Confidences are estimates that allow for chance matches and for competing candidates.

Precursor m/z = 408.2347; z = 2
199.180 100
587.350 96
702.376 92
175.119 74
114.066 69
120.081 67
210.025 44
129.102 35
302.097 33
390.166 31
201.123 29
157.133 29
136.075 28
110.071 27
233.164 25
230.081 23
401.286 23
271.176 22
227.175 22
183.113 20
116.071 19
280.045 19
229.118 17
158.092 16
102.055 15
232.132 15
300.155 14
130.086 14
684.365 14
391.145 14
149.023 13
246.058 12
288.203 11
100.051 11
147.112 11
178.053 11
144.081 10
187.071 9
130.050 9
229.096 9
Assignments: y1+ +R 175.119 | y2+ +L 288.203 | y3+ +L 401.286 | y5+ +AD 587.350 | b2+ +DI 229.118 | b3+ +A 300.155 | y1-NH3+ 158.092 | y2-NH3+ 271.176 | a2+ 201.123
Leading candidate: DIADLLR, less likely or DIADLIR, less likely or DLADILR, less likely
Precursor neutral mass: 814.455 Da

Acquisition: Protein cleavage by trypsin.